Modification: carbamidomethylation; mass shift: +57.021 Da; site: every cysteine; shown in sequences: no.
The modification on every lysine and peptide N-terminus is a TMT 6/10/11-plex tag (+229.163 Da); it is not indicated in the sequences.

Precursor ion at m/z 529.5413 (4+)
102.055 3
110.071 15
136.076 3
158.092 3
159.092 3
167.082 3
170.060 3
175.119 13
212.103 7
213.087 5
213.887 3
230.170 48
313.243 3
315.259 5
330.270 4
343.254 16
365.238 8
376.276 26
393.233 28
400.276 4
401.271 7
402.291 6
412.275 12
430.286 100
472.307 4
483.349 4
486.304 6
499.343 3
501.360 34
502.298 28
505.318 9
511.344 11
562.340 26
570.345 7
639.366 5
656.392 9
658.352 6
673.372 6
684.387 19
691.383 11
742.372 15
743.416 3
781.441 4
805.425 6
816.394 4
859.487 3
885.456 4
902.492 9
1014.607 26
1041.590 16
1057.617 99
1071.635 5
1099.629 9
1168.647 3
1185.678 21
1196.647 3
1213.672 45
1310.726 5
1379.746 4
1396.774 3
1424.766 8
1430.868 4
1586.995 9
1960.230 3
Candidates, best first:
* YHPDKNPNEGEK | near certain
Modified residues: only the fixed ones
Molecular formula: C85[13C]12H150N21[15N]3O28
Theoretical neutral mass: 2114.1365 Da
Error: -0.2 ppm
Protein match: DnaJ homolog subfamily A member 1 (DNAJA1, P31689)
Protein positions: 33-44
Species: Homo sapiens
Residues whose order the peaks leave open: H2-D4
Identified fragments:
102.055 3 imm E
110.071 15 imm H
136.076 3 imm Y
158.092 3 ?
159.092 3 ?
167.082 3 ?
170.060 3 ?
175.119 13 ?
212.103 7 ?
213.087 5 ?
213.887 3 ?
230.170 48 cleaved tag
313.243 3 ?
315.259 5 ?
330.270 4 ?
343.254 16 ?
365.238 8 a1
376.276 26 y1
393.233 28 b1
400.276 4 ?
401.271 7 ?
402.291 6 ?
412.275 12 ?
430.286 100 ?
472.307 4 ?
483.349 4 ?
486.304 6 ?
499.343 3 ?
501.360 34 ?
502.298 28 a2
505.318 9 y2
511.344 11 ?
562.340 26 y3
570.345 7 PDK internal
639.366 5 ?
656.392 9 ?
658.352 6 ?
673.372 6 y4-18
684.387 19 PDKN internal
691.383 11 y4
742.372 15 b4
743.416 3 ?
781.441 4 PDKNP internal
805.425 6 y5
816.394 4 ?
859.487 3 ?
885.456 4 y6-17
902.492 9 ?
1014.607 26 ?
1041.590 16 ?
1057.617 99 ?
1071.635 5 a5
1099.629 9 b5
1168.647 3 ?
1185.678 21 a6
1196.647 3 b6-17
1213.672 45 b6
1310.726 5 b7
1379.746 4 ?
1396.774 3 a8
1424.766 8 b8
1430.868 4 ?
1586.995 9 ?
1960.230 3 ?

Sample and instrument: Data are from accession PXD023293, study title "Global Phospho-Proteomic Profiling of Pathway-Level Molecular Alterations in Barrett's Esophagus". The sample analysed here came from Homo sapiens. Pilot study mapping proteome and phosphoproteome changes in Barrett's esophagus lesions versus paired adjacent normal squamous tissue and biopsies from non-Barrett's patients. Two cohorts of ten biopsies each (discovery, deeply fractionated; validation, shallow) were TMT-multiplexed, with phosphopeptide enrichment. Sample details: material: esophageal biopsy; multiplexed: Barrett's esophagus, paired adjacent normal and non-Barrett's control biopsies. Digestion enzyme: trypsin. The peptides were measured on Q Exactive HF-X. Fragments with a clear isotope pattern were recalculated as singly charged ions.